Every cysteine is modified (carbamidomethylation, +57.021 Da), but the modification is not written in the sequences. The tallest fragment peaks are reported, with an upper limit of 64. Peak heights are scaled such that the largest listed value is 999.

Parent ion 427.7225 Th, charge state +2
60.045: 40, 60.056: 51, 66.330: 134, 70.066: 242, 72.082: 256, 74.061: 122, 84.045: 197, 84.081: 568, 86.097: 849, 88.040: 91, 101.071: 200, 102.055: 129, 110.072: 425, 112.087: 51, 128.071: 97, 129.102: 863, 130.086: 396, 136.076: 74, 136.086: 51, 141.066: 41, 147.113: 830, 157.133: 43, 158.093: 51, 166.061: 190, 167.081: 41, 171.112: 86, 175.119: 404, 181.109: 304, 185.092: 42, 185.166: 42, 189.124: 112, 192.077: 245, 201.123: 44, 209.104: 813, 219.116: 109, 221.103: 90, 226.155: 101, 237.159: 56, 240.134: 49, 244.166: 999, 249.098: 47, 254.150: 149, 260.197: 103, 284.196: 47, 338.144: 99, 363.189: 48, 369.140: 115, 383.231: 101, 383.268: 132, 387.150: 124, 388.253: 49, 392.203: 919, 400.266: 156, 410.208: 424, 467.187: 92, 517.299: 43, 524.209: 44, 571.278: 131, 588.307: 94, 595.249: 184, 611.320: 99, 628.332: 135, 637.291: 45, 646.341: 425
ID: AHEEQLK (99%)
Formula: C36H59N11O13
Protein match: Plectin (PLEC, Q15149)
Taxon: Homo sapiens
Residues whose order the peaks leave open: none
Explained peaks: imm. E-H2O at 84.045, imm. K-NH3 at 84.081, imm. L/I at 86.097, imm. Q at 101.071, imm. E at 102.055, imm. H at 110.072, y1-H2O at 129.102, y1-NH3 at 130.086, y1 at 147.113, a2 at 181.109, b2 at 209.104, y2 at 260.197, b3 at 338.144, int. EEQ-H2O at 369.140, int. EEQ at 387.150, y3 at 388.253, y6++ at 392.203, b4 at 467.187, y4 at 517.299, int. HEEQ at 524.209, b5 at 595.249, y5-H2O at 628.332, y5 at 646.341

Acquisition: The sample was taken from Homo sapiens. Enzyme: trypsin. MS instrument: Q Exactive Plus | fragmentation: HCD.